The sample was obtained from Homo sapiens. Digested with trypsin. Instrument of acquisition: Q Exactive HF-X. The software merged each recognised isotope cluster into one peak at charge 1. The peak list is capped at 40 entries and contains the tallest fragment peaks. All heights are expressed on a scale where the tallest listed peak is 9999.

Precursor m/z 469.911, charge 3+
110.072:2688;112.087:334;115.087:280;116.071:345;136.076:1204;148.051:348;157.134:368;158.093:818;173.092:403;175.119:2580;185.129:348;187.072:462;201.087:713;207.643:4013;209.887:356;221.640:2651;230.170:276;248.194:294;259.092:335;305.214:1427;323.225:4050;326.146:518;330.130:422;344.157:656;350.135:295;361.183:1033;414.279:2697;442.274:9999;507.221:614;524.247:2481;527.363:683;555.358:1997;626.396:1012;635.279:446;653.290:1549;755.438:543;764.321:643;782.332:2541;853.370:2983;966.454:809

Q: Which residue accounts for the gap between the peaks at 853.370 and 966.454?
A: The residue matching the gap of 113.084 is leucine or isoleucine (L/I), residue mass 113.084.

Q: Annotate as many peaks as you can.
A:
- y1 +R, 175.119
- y3 +GE, 361.183
- y4 +Y, 524.247
- y5 +E, 653.290
- y6 +E, 782.332
- y7 +A, 853.370
- y8 +L, 966.454
- b1 +(tmtpro)-H, 442.274
- b1 2+, 221.640
- b2 +L, 555.358
- b3 +A, 626.396
- b4 +E, 755.438
- y1-NH3, 158.093
- y3-NH3, 344.157
- y4-NH3, 507.221
- y5-H2O, 635.279
- y6-H2O, 764.321
- a1, 414.279
- a2, 527.363
- internal-LA-CO, 157.134
- internal-AE-CO, 173.092
- internal-LA, 185.129
- internal-GE, 187.072
- internal-AE, 201.087
- internal-EE, 259.092
- internal-AEE, 330.130
- internal-EYG, 350.135
- imm. H, 110.072
- imm. R-NH3, 112.087
- imm. Y, 136.076
- whole tag, 305.214

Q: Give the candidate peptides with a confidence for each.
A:
1) (tmtpro)-HLAEEYGER	firm

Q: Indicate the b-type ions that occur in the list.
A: b1, b2, b3 and b4.

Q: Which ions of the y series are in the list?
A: y1, y3, y4, y5, y6, y7 and y8.

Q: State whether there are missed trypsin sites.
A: Missed cleavages: none.

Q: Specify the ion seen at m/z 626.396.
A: The ion observed at m/z 626.396 is b3. It represents the first 3 residues (HLA), charge 1+.